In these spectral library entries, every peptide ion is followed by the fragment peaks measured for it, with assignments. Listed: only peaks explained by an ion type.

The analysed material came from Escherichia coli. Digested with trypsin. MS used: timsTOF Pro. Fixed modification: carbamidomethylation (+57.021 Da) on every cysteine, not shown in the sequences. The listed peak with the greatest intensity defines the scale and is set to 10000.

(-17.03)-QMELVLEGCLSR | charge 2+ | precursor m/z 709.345
262.150  855 <y2>
372.124  5127 <b3>
457.208  2976 <a4>
467.198  1218 <b4-18>
485.200  3870 <b4>
556.278  576 <a5>
584.267  3811 <b5>
592.284  5308 <y5>
697.347  1065 <b6>
704.309  173 <y6-17>
721.325  8765 <y6>
834.406  10000 <y7>
933.469  1765 <y8>
Estimated probability: 0.99

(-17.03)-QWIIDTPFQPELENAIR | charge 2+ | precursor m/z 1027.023
298.116  261 <b2>
342.207  289 <y3-17>
346.172  222 <internal-TPF>
373.185  800 <internal-PFQ>
383.209  420 <a3>
411.202  2546 <b3>
471.252  408 <y8^2>
639.308  303 <b5>
657.345  1564 <y11^2>
698.850  321 <y12-18^2>
712.361  386 <a6>
715.408  559 <y6>
722.345  1377 <b6-18>
740.354  10000 <b6>
756.366  264 <y13-18^2>
765.376  250 <y13^2>
844.441  242 <y7>
923.495  272 <y8-18>
941.498  8350 <y8>
1216.633  207 <y10>
1313.679  4373 <y11>
1414.723  1324 <y12>
1642.821  1440 <y14>
Estimated probability: 0.99

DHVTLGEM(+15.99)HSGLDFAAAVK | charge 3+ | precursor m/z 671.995
253.094  3225 <b2>
300.155  695 <internal-LGE>
334.149  658 <b3-18>
453.207  988 <b4>
518.726  745 <b9^2>
590.748  601 <b11^2>
631.811  1182 <y12^2>
716.339  732 <y14-17^2>
752.350  808 <b7>
822.910  507 <y16-18^2>
831.903  2490 <y16^2>
849.371  1360 <b16^2>
891.487  1805 <y9>
978.531  539 <y10>
1115.574  1548 <y11>
2013.949  10000 <precursor>
Estimated probability: 0.99

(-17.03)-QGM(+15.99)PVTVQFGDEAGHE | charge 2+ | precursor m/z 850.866
316.093  2137 <b3>
342.141  1155 <y3>
413.174  1896 <y4>
484.221  5225 <a5>
512.214  2739 <b5>
542.224  1368 <y5>
549.260  532 <b6-64>
585.270  715 <a6>
595.248  2058 <y11^2>
613.264  3145 <b6>
657.249  626 <y6>
695.319  1542 <b7-17>
712.322  951 <b7>
714.265  5093 <y7>
861.333  2302 <y8>
972.361  1870 <y9-17>
1088.455  6055 <y10>
1171.491  585 <y11-18>
1189.509  9668 <y11>
1288.576  429 <b12>
1368.607  1774 <y13-17>
1385.625  10000 <y13>
Estimated probability: 0.99